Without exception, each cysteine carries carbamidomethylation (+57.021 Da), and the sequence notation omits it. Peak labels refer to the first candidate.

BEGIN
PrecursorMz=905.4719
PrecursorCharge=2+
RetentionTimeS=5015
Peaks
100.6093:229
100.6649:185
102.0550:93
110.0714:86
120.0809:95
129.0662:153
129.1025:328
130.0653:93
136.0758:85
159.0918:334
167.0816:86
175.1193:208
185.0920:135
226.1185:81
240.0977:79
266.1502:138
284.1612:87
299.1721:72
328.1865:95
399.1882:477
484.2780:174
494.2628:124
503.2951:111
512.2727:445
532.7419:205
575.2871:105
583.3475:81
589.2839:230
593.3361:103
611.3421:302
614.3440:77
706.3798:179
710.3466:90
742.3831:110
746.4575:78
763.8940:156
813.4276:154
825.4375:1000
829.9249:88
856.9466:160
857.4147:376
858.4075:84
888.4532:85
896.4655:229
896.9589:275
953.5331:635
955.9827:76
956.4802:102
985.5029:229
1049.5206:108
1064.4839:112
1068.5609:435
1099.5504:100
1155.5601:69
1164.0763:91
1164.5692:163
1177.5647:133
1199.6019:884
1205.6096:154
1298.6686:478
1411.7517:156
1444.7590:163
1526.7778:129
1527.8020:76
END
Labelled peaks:
- 159.0918: imm. W
- 167.0816: b2-H2O
- 175.1193: y1
- 185.0920: b2
- 266.1502: b3-H2O
- 284.1612: b3
- 328.1865: int. VDL
- 399.1882: b4
- 484.2780: a5
- 494.2628: b5-H2O
- 512.2727: b5
- 583.3475: a6
- 593.3361: b6-H2O
- 611.3421: b6
- 614.3440: y5
- 706.3798: y12^2
- 742.3831: b7
- 763.8940: y13^2
- 813.4276: y14^2
- 825.4375: y7
- 856.9466: y15^2
- 857.4147: b8
- 896.4655: p-H2O^2
- 896.9589: p-NH3^2
- 953.5331: y8
- 985.5029: b9
- 1068.5609: y9
- 1199.6019: y10
- 1298.6686: y11
- 1411.7517: y12
- 1526.7778: y13
Assignment: PSVDLVMDKPNGPVWR, 0.99
Modified residues: none
Formula: C81H128N22O23S
Theoretical neutral mass: 1808.9243 Da
Cleavages seen: 11 of 15
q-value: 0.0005
Measured neutral mass: 1808.929 Da

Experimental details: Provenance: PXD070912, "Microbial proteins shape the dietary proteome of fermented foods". Conditions of this sample: material: tempeh; extract: SDS lysate, S-Trap tryptic peptides. Digestion protease: trypsin. MS instrument: Orbitrap Exploris 480 | fragmentation: HCD.